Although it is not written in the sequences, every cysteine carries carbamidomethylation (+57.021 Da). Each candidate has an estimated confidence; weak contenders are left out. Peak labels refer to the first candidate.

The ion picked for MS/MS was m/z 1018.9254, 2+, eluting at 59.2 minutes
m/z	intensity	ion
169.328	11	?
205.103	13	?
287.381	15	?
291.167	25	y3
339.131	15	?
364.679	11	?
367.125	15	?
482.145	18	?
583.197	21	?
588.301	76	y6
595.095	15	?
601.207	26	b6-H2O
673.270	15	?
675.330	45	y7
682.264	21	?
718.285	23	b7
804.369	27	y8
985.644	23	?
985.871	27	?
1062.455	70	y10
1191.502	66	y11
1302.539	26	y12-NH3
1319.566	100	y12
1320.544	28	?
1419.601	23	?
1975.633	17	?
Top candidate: EN(deam)GTDTVQEEEESPAEGSK 90%
Elemental formula: C80H125N21O41
Precursor error: +1.0 ppm
Share of listed intensity explained: 63%
Cleavages seen: 7 of 18
Organism: Homo sapiens
Neutral mass: 2035.836 Da
Order not fixed by the main ion series: E1-V7, P14-E16, G17-K19

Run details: Organism of origin: Homo sapiens. The proteins underwent trypsin digestion. Acquired with HCD fragmentation.